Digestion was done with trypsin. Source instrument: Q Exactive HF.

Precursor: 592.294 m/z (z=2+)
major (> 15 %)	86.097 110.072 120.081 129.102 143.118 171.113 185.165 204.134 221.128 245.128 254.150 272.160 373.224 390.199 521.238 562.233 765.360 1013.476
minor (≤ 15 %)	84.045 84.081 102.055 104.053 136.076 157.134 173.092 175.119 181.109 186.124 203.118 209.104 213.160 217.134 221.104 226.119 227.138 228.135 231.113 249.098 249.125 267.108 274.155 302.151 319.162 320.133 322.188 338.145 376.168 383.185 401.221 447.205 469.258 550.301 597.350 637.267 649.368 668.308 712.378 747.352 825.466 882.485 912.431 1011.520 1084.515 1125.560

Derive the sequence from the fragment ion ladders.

Precursor m/z 592.294 at 2+ works out to 1182.573 Da neutral mass.

Reading from the C-terminal end, the y series starts at water plus a proton (19.018):
y2 204.134: +185.116 = a gap consistent with G + K
y3 319.162: +115.028 = maybe D
y4 390.199: +71.037 = A
y5 521.238: +131.039 = M
y6 668.308: +147.070 = F
y7 765.360: +97.052 = P
y8 912.431: +147.071 = F
y9 1013.476: +101.045 = T
y10 1084.515: +71.039 = A
How far from the last y ion to MH+? 99.07 = V

b ions, from the N-terminus, starting at a proton (1.007):
b2 171.113: +170.106 = a gap consistent with A + V, or G + L/I
b3 272.160: +101.047 = T

These steps get as far as VATFPFMA<115.028><185.116>, leaving the gaps open.

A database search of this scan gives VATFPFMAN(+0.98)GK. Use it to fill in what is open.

N(+0.98) weighs 115.027, for the gap of 115.028.
GK weighs 185.116, for the gap of 185.116.
Its calculated mass is 1182.574 Da, and the precursor gives 1182.573.

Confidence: firm, 99%
Ions assigned:
- y2, 204.134
- y3, 319.162
- y4, 390.199
- y5, 521.238
- y6, 668.308
- y7, 765.360
- y7^2+, 383.185
- y8, 912.431
- y9, 1013.476
- y10, 1084.515
- b2, 171.113
- b3, 272.160
- y1-H2O, 129.102
- y2-H2O, 186.124
- b3-H2O, 254.150
- b4-H2O, 401.221
- a2, 143.118
- internal-AT, 173.092
- internal-FP-CO, 217.134
- internal-TF-CO, 221.128
- internal-TF-H2O, 231.113
- internal-FP, 245.128
- internal-TF, 249.125
- internal-PFM, 376.168
- internal-PFMA, 447.205
- internal-PFMAN(+0.98), 562.233
- imm K-NH3, 84.081
- imm M, 104.053
- imm F, 120.081